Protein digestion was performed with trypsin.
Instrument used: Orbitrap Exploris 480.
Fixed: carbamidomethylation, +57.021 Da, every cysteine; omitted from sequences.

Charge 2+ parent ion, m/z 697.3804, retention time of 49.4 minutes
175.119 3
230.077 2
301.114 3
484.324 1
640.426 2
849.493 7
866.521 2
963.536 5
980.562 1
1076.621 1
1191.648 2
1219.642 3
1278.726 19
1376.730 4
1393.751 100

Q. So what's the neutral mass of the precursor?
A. The expression (m/z − 1.00728) × 2 evaluates to 1392.746 Da.

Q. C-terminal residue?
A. That is arginine (R).

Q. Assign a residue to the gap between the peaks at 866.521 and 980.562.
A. A difference of 114.041 is observed; it matches asparagine (N), residue mass 114.043.

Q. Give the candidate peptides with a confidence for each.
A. DNALNPERPVLR - very strong

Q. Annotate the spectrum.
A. 175.119 is y1; 484.324 is y4; 640.426 is y5; 866.521 is y7; 980.562 is y8; 1278.726 is y11; 230.077 is b2; 301.114 is b3; 1219.642 is b11; 849.493 is y7-NH3; 963.536 is y8-NH3; 1076.621 is y9-NH3; 1191.648 is a11; 1393.751 is p

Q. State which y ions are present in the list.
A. y1, y4, y5, y7, y8 and y11.

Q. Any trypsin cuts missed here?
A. None were missed.

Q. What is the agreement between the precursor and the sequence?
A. The deviation from the calculated m/z of 697.3810 is -0.8 ppm.